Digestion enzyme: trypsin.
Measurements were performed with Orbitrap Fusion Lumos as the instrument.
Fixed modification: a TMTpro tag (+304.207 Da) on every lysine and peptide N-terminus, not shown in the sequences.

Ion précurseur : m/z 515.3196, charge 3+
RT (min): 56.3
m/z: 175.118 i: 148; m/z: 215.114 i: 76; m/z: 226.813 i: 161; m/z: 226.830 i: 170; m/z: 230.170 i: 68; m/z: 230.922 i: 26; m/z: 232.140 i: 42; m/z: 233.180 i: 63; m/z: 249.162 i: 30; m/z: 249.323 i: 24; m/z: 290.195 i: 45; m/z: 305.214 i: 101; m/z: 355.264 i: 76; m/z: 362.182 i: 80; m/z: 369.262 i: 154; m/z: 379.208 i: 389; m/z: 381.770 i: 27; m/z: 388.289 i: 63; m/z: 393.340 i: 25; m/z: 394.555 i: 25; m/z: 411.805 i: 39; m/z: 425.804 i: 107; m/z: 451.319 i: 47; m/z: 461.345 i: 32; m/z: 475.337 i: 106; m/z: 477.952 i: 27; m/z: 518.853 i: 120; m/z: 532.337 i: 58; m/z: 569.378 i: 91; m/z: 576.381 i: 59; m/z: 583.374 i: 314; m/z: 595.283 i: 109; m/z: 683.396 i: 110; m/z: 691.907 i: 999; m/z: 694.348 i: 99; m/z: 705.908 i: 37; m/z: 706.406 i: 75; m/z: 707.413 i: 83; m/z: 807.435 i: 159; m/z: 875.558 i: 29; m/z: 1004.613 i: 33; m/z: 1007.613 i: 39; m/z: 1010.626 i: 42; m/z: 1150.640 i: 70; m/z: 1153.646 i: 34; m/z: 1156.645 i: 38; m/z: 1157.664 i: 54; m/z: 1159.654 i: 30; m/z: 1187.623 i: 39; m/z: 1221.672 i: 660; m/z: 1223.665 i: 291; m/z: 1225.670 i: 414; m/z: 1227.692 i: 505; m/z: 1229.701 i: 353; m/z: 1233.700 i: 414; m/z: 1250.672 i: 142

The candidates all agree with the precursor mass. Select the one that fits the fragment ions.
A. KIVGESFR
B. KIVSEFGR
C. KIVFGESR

Answer B: KIVSEFGR.

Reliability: high
Ions assigned: y1 175.118; y2-NH3 215.114; y2 232.140; intact tag 305.214; y3-NH3 362.182; b1^2 369.262; y3 379.208; b2^2 425.804; b3^2 475.337; b4^2 518.853; b5^2 583.374; y5 595.283; y6 694.348; y7 807.435